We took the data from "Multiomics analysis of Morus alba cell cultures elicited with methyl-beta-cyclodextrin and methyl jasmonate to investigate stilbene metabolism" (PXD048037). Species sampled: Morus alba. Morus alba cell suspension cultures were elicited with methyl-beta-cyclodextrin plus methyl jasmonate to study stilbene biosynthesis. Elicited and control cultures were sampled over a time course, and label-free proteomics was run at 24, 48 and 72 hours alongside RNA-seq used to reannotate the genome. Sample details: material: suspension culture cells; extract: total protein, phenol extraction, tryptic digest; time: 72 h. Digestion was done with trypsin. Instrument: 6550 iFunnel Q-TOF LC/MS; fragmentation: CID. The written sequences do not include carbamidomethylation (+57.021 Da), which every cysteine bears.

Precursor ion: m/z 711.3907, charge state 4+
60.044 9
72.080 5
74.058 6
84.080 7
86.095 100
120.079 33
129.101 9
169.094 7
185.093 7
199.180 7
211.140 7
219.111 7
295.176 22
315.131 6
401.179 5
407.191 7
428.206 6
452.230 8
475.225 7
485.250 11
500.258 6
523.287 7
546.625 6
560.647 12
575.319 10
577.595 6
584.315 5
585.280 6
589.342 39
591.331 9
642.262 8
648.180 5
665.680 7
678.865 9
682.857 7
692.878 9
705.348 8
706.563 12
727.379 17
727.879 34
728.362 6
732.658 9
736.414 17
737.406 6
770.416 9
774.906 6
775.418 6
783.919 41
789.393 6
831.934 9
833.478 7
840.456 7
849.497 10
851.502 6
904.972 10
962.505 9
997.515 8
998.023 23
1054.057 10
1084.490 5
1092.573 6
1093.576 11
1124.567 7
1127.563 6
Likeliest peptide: GKPSNHTIYGVDLAILAGDALFPLGFR - 90%
Chemical formula: C132H204N34O36; Calculated monoisotopic mass: 2841.5177 Da; Precursor mass error: +5.6 ppm; Bonds covered: 7 of 26; Neutral mass: 2841.534 Da; Order not fixed by the main ion series: G1-A14, G18-A20, P23-R27
Peak labels: 86.095 immonium L/I | 783.919 b15^2 | 589.342 y5 | 120.079 immonium F | 295.176 y5^2 | 727.379 b14^2 | 736.414 y6 | 560.647 b16^3 | 485.250 b14^3 | 849.497 y7 | 1054.057 b21^2 | 831.934 b16-NH3^2 | 60.044 immonium S | 997.515 b20^2 | 682.857 b13-H2O^2 | 840.456 b16^2 | 185.093 internal-PS | 84.080 immonium K-NH3 | 315.131 internal-AGDA | 774.906 b15-H2O^2 | 1092.573 y10 | 72.080 immonium V | 584.315 b17^3